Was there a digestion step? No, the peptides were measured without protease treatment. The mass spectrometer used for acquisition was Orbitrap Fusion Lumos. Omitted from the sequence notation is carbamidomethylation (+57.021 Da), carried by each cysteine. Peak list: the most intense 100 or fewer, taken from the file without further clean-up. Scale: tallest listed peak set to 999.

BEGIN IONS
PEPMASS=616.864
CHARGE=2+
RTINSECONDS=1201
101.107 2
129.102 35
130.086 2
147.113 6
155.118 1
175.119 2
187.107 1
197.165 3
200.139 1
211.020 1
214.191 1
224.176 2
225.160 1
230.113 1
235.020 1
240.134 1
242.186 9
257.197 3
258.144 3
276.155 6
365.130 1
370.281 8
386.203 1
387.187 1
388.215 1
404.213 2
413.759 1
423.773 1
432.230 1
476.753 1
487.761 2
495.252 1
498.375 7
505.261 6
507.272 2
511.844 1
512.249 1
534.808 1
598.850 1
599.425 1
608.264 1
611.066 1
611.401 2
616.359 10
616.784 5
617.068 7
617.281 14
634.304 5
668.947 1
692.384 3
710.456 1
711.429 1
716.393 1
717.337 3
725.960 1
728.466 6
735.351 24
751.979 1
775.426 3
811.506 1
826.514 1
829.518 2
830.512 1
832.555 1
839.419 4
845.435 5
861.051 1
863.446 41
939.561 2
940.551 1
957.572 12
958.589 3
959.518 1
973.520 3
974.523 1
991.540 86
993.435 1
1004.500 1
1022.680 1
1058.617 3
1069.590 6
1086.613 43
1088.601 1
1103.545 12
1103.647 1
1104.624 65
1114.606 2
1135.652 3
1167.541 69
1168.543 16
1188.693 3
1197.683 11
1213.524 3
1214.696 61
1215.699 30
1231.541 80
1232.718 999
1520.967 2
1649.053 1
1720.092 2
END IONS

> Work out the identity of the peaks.
101.107 (a1) | 129.102 (y1-18) | 130.086 (y1-17) | 147.113 (y1) | 214.191 (a2) | 224.176 (b2-18) | 225.160 (b2-17) | 242.186 (b2) | 258.144 (y2-18) | 276.155 (y2) | 370.281 (b3) | 386.203 (y3-18) | 387.187 (y3-17) | 404.213 (y3) | 432.230 (y7(2+)) | 487.761 (y8-17(2+)) | 498.375 (b4) | 505.261 (y4) | 534.808 (b9-18(2+)) | 599.425 (b5) | 634.304 (y5) | 710.456 (b6-18) | 717.337 (y6-18) | 728.466 (b6) | 735.351 (y6) | 811.506 (b7-18) | 829.518 (b7) | 845.435 (y7-18) | 863.446 (y7) | 939.561 (b8-18) | 940.551 (b8-17) | 957.572 (b8) | 991.540 (y8) | 1058.617 (a9) | 1069.590 (b9-17) | 1086.613 (b9) | 1104.624 (y9) | 1232.718 (p)

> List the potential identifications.
KLKKTETQEK
Confidence: 0.99
Alternatives: none

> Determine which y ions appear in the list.
y1, y2, y3, y4, y5, y6, y7, y8 and y9.

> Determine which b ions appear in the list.
b2, b3, b4, b5, b6, b7, b8 and b9.